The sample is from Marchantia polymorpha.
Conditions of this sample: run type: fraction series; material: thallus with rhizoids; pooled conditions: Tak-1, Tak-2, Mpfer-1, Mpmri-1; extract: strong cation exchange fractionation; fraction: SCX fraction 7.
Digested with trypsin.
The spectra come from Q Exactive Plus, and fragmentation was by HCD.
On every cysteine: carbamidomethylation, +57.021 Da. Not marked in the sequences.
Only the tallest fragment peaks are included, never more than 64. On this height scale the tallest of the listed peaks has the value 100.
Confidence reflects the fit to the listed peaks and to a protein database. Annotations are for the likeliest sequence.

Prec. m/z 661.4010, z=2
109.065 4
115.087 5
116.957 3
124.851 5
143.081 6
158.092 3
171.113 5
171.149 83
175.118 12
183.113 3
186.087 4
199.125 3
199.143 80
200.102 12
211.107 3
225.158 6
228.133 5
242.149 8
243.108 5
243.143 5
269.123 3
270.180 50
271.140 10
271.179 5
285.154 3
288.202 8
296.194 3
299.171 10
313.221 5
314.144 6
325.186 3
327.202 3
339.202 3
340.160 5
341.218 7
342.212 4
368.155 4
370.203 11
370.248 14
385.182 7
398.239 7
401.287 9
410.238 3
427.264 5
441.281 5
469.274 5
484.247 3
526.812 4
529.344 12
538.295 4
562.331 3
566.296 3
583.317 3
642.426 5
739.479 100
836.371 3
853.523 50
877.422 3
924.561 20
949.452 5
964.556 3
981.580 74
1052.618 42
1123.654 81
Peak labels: 175.118 -> y1+ +R, 288.202 -> y2+ +I, 401.287 -> y3+ +I, 529.344 -> y4+ +Q, 642.426 -> y5+ +I, 739.479 -> y6+ +P, 370.248 -> y6++, 853.523 -> y7+ +N, 427.264 -> y7++, 924.561 -> y8+ +A, 981.580 -> y9+ +G, 1052.618 -> y10+ +A, 526.812 -> y10++, 1123.654 -> y11+ +A, 562.331 -> y11++, 199.143 -> b2+ +VV, 270.180 -> b3+ +A, 341.218 -> b4+ +A, 398.239 -> b5+ +G, 469.274 -> b6+ +A, 583.317 -> b7+ +N, 158.092 -> y1-NH3+, 271.179 -> y2-NH3+, 964.556 -> y9-NH3+, 566.296 -> b7-NH3+, 171.149 -> a2+, 313.221 -> a4+, 441.281 -> a6+, 115.087 -> int(AA-CO), 143.081 -> int(AA), 171.113 -> int(VA), 186.087 -> int(AN), 200.102 -> int(AAG), 242.149 -> int(IQ), 243.108 -> int(GAN), 271.140 -> int(AAGA), 299.171 -> int(VAAG), 314.144 -> int(AGAN), 325.186 -> int(NPI), 339.202 -> int(PIQ), 340.160 -> int(GANP)
Putative peptide: VVAAGANPIQIIR
Est. probability: 99%
Alternative assignments: none
PTMs: none | Backbone bonds with an ion: 11 of 12 | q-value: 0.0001 | From protein: RuBisCO large subunit-binding protein subunit beta, chloroplastic (AXG93_3040s1370, A0A176VZV5)